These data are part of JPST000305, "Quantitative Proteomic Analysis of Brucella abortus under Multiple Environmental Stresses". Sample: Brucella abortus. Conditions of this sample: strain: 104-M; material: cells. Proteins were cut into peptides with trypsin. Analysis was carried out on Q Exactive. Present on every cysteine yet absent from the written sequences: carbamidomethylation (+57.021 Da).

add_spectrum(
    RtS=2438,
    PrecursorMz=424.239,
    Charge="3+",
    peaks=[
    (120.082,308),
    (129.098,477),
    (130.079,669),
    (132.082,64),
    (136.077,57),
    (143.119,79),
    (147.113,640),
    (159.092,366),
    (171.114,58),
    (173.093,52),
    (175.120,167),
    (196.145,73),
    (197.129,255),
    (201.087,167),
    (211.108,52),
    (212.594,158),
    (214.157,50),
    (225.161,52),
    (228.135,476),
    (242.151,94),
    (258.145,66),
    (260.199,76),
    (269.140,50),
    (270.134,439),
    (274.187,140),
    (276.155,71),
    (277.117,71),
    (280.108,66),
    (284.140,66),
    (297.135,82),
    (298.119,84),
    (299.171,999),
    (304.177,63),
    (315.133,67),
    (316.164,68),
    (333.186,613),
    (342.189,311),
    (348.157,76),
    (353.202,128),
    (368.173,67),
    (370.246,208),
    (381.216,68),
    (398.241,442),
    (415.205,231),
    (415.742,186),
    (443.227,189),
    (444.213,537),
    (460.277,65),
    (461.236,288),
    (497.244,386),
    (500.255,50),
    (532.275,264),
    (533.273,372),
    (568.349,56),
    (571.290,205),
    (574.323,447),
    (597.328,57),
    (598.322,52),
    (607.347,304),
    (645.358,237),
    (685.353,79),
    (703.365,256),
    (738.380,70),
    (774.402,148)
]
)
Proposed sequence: VQAVVAELQGEK (confidence 99%)
Modified residues: none; Molecular formula: C55H95N15O19; Calculated mass: 1269.6929 Da; Matched intensity: 39%; Backbone bonds with an ion: 9 of 11; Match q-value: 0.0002; Organism: Brucella abortus; Stretches of unproven order: V1-Q2, Q9-G10
Peak labels: 147.113 (y1+), 211.108 (b2-NH3+), 228.135 (b2+), 258.145 (y2-H2O+), 276.155 (y2+), 299.171 (b3+), 315.133 (internal QGE), 370.246 (a4+), 381.216 (b4-NH3+), 398.241 (b4+), 443.227 (y4-H2O+), 444.213 (y4-NH3+), 461.236 (y4+), 568.349 (b6+), 574.323 (y5+), 685.353 (y6-H2O+), 703.365 (y6+), 774.402 (y7+)